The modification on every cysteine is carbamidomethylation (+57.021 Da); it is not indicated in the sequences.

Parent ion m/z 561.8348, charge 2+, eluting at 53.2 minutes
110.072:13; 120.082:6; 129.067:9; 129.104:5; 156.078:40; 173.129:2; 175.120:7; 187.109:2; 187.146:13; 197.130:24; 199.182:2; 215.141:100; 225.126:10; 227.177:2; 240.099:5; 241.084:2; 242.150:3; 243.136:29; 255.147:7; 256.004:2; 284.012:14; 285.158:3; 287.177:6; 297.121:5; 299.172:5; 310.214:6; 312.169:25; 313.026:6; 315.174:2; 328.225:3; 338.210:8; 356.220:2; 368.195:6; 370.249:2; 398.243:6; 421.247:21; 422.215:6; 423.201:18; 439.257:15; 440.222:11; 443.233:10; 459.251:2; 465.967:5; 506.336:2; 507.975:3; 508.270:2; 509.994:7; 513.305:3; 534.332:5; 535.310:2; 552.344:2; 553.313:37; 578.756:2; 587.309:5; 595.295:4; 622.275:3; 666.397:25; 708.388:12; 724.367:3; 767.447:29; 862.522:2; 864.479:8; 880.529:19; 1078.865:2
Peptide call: EILTLLQGVH
Conf.: 99%
Precursor error: +9.4 ppm
Bonds covered: 7 of 9
Protein's organism: Homo sapiens
Precursor neutral mass: 1121.655 Da
Peaks accounted for:
156.078 y1
255.147 y2
312.169 y3
553.313 y5
666.397 y6
767.447 y7
880.529 y8
243.136 b2
356.220 b3
422.215 y4-H2O
423.201 y4-NH3
862.522 y8-H2O
225.126 b2-H2O
338.210 b3-H2O
439.257 b4-H2O
552.344 b5-H2O
215.141 a2
328.225 a3
199.182 internal-IL-CO
227.177 internal-IL
242.150 internal-LQ
285.158 internal-QGV
299.172 internal-LQG
398.243 internal-LQGV
110.072 imm. H

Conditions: The sample material stems from Homo sapiens. Dissociation method: HCD.